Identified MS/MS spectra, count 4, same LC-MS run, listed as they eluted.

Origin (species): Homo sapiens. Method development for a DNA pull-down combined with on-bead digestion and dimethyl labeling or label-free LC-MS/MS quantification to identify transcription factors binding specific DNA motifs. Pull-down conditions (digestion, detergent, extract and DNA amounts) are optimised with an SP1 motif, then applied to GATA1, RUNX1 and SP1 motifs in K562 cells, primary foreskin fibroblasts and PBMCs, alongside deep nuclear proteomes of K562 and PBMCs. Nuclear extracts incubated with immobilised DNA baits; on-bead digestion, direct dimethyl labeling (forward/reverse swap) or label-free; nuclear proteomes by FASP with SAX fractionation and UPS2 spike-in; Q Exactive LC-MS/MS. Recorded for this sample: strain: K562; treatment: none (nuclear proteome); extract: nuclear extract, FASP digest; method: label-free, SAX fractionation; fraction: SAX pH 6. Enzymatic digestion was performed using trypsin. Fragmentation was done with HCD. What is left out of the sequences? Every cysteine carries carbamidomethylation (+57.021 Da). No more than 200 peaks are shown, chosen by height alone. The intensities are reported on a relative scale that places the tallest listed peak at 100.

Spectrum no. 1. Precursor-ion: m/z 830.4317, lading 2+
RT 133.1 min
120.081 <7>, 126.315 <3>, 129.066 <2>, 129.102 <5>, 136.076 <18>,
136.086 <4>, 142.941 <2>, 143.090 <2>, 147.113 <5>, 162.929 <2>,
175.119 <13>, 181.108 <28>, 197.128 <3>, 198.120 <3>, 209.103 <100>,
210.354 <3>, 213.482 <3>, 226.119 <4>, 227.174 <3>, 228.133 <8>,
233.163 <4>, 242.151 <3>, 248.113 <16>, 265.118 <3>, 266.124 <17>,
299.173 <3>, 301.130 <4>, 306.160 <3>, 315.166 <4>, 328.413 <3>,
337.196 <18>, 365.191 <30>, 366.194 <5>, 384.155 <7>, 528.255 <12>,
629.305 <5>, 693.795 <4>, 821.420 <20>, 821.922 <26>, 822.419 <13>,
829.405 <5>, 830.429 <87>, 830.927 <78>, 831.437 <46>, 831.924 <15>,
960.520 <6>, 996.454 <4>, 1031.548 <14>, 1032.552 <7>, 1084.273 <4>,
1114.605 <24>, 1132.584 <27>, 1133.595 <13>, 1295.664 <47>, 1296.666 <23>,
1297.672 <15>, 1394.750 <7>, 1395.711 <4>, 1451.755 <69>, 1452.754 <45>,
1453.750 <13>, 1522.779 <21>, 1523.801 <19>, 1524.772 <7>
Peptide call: HAGVYTAEEVALIMR - 99%
Taxon: Homo sapiens
Measured neutral mass: 1658.849 Da
Fragment annotation:
| m/z | ion |
|---|---|
| 129.066 | internal AG |
| 136.076 | imm. Y |
| 175.119 | y1 |
| 181.108 | a2 |
| 209.103 | b2 |
| 227.174 | internal LI |
| 228.133 | internal AGV |
| 248.113 | b3-H2O |
| 265.118 | internal YT |
| 266.124 | b3 |
| 306.160 | y2 |
| 337.196 | a4 |
| 365.191 | b4 |
| 366.194 | b4 M+1 |
| 528.255 | b5 |
| 629.305 | b6 |
| 821.420 | parent-H2O^2+ |
| 821.922 | parent-NH3^2+ |
| 822.419 | parent-NH3^2+ M+1 |
| 830.429 | parent^2+ |
| 830.927 | parent^2+ M+1 |
| 960.520 | y8 |
| 1031.548 | y9 |
| 1032.552 | y9 M+1 |
| 1114.605 | y10-H2O |
| 1132.584 | y10 |
| 1133.595 | y10 M+1 |
| 1295.664 | y11 |
| 1296.666 | y11 M+1 |
| 1297.672 | y11 M+2 |
| 1394.750 | y12 |
| 1451.755 | y13 |
| 1452.754 | y13 M+1 |
| 1453.750 | y13 M+2 |
| 1522.779 | y14 |

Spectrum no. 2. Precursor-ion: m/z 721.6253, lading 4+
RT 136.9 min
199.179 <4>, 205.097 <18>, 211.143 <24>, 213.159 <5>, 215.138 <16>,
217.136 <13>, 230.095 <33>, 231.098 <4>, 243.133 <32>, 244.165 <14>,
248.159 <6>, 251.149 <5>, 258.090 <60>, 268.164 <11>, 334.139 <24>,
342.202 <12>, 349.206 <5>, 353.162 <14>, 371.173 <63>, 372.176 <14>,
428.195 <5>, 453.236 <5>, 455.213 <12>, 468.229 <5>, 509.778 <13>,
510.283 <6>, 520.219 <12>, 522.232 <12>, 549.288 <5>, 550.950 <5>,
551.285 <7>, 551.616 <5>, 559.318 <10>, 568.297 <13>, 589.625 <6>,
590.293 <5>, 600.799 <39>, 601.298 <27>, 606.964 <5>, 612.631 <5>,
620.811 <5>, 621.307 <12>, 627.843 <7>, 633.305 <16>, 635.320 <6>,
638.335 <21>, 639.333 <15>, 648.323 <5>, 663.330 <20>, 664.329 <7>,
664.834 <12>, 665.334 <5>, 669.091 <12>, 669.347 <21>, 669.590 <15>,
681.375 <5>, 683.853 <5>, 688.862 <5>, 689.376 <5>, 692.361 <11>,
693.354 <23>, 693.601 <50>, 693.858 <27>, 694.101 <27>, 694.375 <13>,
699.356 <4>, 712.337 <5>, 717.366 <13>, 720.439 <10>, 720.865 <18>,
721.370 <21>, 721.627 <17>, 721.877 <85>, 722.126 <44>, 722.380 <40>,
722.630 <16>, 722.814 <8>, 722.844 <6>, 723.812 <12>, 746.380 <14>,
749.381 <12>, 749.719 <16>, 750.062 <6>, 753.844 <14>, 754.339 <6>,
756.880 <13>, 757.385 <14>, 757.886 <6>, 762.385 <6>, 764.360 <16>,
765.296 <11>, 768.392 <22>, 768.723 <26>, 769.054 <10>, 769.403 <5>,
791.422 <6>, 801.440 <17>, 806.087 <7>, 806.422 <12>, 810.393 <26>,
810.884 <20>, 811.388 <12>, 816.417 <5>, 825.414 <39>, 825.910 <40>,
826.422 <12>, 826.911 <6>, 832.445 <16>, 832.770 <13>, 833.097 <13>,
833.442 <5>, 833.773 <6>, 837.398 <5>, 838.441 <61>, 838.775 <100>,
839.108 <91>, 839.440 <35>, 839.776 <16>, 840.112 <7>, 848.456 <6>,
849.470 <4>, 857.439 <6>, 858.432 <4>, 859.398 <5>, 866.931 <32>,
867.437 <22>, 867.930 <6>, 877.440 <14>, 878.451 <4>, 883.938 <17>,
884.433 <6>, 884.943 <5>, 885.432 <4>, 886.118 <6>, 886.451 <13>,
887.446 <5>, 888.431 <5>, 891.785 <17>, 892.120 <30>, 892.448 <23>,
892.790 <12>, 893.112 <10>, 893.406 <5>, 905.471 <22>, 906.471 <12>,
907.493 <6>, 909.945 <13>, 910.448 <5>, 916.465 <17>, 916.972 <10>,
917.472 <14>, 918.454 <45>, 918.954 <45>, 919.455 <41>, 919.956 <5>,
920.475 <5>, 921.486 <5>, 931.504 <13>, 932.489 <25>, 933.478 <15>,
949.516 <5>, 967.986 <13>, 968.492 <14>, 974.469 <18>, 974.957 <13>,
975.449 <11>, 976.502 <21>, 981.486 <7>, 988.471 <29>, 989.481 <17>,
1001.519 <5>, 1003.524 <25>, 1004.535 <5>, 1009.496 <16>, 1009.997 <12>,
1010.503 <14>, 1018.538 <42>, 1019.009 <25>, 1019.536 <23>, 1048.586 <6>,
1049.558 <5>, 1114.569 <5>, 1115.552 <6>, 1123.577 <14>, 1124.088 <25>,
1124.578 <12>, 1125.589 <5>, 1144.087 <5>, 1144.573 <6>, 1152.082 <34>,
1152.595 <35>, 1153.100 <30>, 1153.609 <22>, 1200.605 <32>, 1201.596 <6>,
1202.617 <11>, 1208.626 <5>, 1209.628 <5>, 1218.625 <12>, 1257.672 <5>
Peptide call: LPCPLGPLTVWHEEHVLNKNEATTK - 99%
Taxon: Homo sapiens
Measured neutral mass: 2882.472 Da
Fragment annotation:
| m/z | ion |
|---|---|
| 211.143 | b2 |
| 248.159 | y2 |
| 268.164 | internal PLG |
| 349.206 | y3 |
| 353.162 | b3-H2O |
| 371.173 | b3 |
| 372.176 | b3 M+1 |
| 428.195 | internal CPLG |
| 453.236 | y8^2+ |
| 468.229 | b4 |
| 509.778 | y9^2+ |
| 510.283 | y9^2+ M+1 |
| 549.288 | y5 |
| 559.318 | y10^2+ |
| 589.625 | b15^3+ |
| 612.631 | y15^3+ |
| 627.843 | y11^2+ |
| 638.335 | b6 |
| 639.333 | b6 M+1 |
| 663.330 | y6 |
| 664.329 | y6 M+1 |
| 665.334 | y6 M+2 |
| 669.091 | y23^4+ |
| 669.347 | y23^4+ M+1 |
| 683.853 | y12-NH3^2+ |
| 692.361 | y12^2+ |
| 693.354 | y24^4+ |
| 693.601 | y24^4+ M+1 |
| 693.858 | y24^4+ M+2 |
| 717.366 | parent-NH3^4+ |
| 721.627 | parent^4+ |
| 749.381 | y19^3+ |
| 749.719 | y19^3+ M+1 |
| 756.880 | y13^2+ |
| 757.385 | y13^2+ M+1 |
| 757.886 | y13^2+ M+2 |
| 768.392 | y20^3+ |
| 768.723 | y20^3+ M+1 |
| 769.054 | y20^3+ M+2 |
| 791.422 | y7 |
| 806.087 | y21^3+ |
| 806.422 | y21^3+ M+1 |
| 816.417 | y14-H2O^2+ |
| 825.414 | y14^2+ |
| 825.910 | y14^2+ M+1 |
| 838.441 | y22^3+ |
| 838.775 | y22^3+ M+1 |
| 839.108 | y22^3+ M+2 |
| 839.440 | y22^3+ M+3 |
| 848.456 | b8 |
| 883.938 | b15^2+ |
| 884.433 | b15^2+ M+1 |
| 888.431 | y8-NH3 |
| 891.785 | y23^3+ |
| 892.120 | y23^3+ M+1 |
| 892.448 | y23^3+ M+2 |
| 892.790 | y23^3+ M+3 |
| 905.471 | y8 |
| 906.471 | y8 M+1 |
| 909.945 | y15-NH3^2+ |
| 910.448 | y15-NH3^2+ M+1 |
| 918.454 | y15^2+ |
| 918.954 | y15^2+ M+1 |
| 919.455 | y15^2+ M+2 |
| 919.956 | y15^2+ M+3 |
| 931.504 | b9-H2O |
| 933.478 | b16^2+ |
| 949.516 | b9 |
| 967.986 | y16^2+ |
| 968.492 | y16^2+ M+1 |
| 1001.519 | y9-NH3 |
| 1009.496 | y17-H2O^2+ |
| 1009.997 | y17-H2O^2+ M+1 |
| 1010.503 | y17-H2O^2+ M+2 |
| 1018.538 | y9 |
| 1019.536 | y9 M+1 |
| 1048.586 | b10 |
| 1114.569 | y19-H2O^2+ |
| 1123.577 | y19^2+ |
| 1124.088 | y19^2+ M+1 |
| 1152.082 | y20^2+ |
| 1208.626 | y21^2+ |

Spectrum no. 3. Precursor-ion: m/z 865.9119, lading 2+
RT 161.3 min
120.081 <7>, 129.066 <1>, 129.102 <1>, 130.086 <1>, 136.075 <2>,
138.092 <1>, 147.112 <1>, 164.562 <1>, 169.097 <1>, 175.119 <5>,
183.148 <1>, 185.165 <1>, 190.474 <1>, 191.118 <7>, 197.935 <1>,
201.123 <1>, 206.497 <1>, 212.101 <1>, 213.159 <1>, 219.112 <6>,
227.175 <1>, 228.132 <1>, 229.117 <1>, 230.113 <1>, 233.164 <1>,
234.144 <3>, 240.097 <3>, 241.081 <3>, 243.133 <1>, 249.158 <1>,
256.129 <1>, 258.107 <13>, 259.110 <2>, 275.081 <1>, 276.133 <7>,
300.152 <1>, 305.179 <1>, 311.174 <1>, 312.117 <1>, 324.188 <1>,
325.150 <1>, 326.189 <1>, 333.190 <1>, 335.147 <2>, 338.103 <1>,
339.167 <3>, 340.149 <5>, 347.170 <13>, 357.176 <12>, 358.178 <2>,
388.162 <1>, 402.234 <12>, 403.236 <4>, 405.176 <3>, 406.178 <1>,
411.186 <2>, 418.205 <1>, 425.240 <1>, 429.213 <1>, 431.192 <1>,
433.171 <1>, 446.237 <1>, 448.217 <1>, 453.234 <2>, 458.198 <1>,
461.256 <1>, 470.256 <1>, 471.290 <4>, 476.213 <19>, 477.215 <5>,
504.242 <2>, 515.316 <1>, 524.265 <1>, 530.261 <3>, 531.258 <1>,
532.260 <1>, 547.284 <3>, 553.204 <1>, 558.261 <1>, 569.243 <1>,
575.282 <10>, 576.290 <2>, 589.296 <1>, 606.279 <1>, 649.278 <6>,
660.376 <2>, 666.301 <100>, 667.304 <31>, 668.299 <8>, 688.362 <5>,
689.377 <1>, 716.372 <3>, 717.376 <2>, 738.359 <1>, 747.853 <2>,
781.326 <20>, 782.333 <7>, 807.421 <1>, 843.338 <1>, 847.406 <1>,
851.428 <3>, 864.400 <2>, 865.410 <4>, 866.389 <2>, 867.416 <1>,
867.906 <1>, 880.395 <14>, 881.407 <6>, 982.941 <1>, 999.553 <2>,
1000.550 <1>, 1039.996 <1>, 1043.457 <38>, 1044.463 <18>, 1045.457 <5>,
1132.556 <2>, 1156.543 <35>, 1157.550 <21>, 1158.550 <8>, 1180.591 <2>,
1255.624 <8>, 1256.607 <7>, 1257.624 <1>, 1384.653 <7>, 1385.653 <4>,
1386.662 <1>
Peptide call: AFQEVLYVDPSFCR - 99%
Taxon: Homo sapiens
Measured neutral mass: 1729.809 Da
Fragment annotation:
| m/z | ion |
|---|---|
| 120.081 | imm. F |
| 136.075 | imm. Y |
| 175.119 | y1 |
| 185.165 | internal VL-CO |
| 191.118 | a2 |
| 201.123 | internal EV-CO |
| 213.159 | internal VL |
| 219.112 | b2 |
| 229.117 | internal EV |
| 230.113 | internal QE-CO |
| 240.097 | internal QE-H2O |
| 258.107 | internal QE |
| 259.110 | internal QE M+1 |
| 276.133 | internal FQ |
| 335.147 | y2 |
| 339.167 | internal QEV-H2O |
| 347.170 | b3 |
| 357.176 | internal QEV |
| 358.178 | internal QEV M+1 |
| 405.176 | internal FQE |
| 406.178 | internal FQE M+1 |
| 448.217 | a4 |
| 458.198 | b4-H2O |
| 470.256 | internal QEVL |
| 476.213 | b4 |
| 477.215 | b4 M+1 |
| 504.242 | internal FQEV |
| 547.284 | a5 |
| 569.243 | y4 |
| 575.282 | b5 |
| 576.290 | b5 M+1 |
| 649.278 | y5-NH3 |
| 666.301 | y5 |
| 667.304 | y5 M+1 |
| 688.362 | b6 |
| 747.853 | y12-H2O^2+ |
| 781.326 | y6 |
| 782.333 | y6 M+1 |
| 851.428 | b7 |
| 880.395 | y7 |
| 1043.457 | y8 |
| 1044.463 | y8 M+1 |
| 1045.457 | y8 M+2 |
| 1156.543 | y9 |
| 1157.550 | y9 M+1 |
| 1158.550 | y9 M+2 |
| 1384.653 | y11 |
| 1385.653 | y11 M+1 |
| 1386.662 | y11 M+2 |

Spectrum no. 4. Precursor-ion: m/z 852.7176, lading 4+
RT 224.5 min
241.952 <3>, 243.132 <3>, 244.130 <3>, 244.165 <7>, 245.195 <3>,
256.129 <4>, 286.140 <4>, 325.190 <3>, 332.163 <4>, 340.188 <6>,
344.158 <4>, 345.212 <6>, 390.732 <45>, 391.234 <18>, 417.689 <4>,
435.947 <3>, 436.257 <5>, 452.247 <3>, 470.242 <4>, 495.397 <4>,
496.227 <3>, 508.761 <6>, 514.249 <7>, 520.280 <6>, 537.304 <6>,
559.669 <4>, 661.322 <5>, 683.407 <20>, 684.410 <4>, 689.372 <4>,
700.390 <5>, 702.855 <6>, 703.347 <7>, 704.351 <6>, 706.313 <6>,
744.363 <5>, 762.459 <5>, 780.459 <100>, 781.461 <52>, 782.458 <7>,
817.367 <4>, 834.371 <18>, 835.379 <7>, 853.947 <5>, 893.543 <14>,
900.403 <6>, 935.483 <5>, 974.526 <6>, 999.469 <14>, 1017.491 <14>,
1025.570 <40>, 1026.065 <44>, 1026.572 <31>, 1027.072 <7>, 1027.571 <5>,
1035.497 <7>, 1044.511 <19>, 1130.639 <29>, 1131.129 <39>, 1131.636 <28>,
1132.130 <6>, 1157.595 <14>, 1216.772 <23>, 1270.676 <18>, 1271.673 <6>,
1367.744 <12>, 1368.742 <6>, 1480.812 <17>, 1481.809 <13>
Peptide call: SSPELFSSTVLPLPADSPTHQPLLLPPLQTPK - 90%
Taxon: Homo sapiens
Measured neutral mass: 3406.841 Da
Fragment annotation:
| m/z | ion |
|---|---|
| 243.132 | internal EL |
| 244.130 | a3 |
| 244.165 | y2 |
| 286.140 | internal SPT |
| 340.188 | internal PEL |
| 345.212 | y3 |
| 390.732 | y7^2+ |
| 391.234 | y7^2+ M+1 |
| 436.257 | internal PPLQ |
| 514.249 | b5 |
| 537.304 | internal PPLQT |
| 661.322 | b6 |
| 683.407 | y6 |
| 684.410 | y6 M+1 |
| 780.459 | y7 |
| 781.461 | y7 M+1 |
| 782.458 | y7 M+2 |
| 817.367 | b8-H2O |
| 893.543 | y8 |
| 1017.491 | b10-H2O |
| 1025.570 | y19^2+ |
| 1026.065 | y19^2+ M+1 |
| 1026.572 | y19^2+ M+2 |
| 1027.072 | y19^2+ M+3 |
| 1035.497 | b10 |
| 1130.639 | y21^2+ |
| 1216.772 | y11 |